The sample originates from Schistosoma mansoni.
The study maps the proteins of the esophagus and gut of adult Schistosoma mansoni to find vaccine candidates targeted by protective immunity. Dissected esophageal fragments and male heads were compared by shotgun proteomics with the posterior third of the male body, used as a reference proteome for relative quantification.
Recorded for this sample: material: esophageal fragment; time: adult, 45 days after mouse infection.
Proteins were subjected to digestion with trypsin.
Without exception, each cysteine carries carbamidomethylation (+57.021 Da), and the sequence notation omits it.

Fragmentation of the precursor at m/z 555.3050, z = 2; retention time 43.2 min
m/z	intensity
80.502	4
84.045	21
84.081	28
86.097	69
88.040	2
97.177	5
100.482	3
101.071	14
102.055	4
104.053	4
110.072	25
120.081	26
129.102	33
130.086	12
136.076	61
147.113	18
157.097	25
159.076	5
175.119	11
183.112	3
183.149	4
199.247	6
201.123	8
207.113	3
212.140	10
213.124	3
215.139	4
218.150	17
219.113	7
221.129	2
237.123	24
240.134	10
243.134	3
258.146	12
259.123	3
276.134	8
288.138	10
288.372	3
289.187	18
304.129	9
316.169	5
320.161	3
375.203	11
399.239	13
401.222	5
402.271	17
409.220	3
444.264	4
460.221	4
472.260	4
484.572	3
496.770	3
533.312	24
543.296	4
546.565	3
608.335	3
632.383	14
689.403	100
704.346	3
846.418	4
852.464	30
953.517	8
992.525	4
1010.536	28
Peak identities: y1 +K (147.113); y2 +A (218.150); y3 +A (289.187); y4 +L (402.271); y5 +M (533.312); y6 +V (632.383); y7 +G (689.403); y8 +Y (852.464); y9 +T (953.517); y10 +G (1010.536); b2 +VG (157.097); b3 +T (258.146); y1-NH3 (130.086); y2-NH3 (201.123); y10-H2O (992.525); y10-H2O²⁺ (496.770); b3-H2O (240.134); b5-H2O (460.221); a2 (129.102); GT internal (159.076); GVM internal (288.138); MLA internal (316.169); YGV internal (320.161); GVML internal (401.222); imm. K-NH3 (84.081); imm. L/I (86.097); imm. M (104.053); imm. Y (136.076)
Plausible peptides:
- VGTYGVMLAAK (99%)
Modified residues: none
Share of listed intensity explained: 69%
Bonds covered: 10 of 10
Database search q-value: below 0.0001
Protein match: Translation initiation factor eIF2B subunit beta (A0A3Q0KCL1)
Protein positions: 233-243
Measured neutral mass: 1108.595 Da
Residues the ladder does not order: none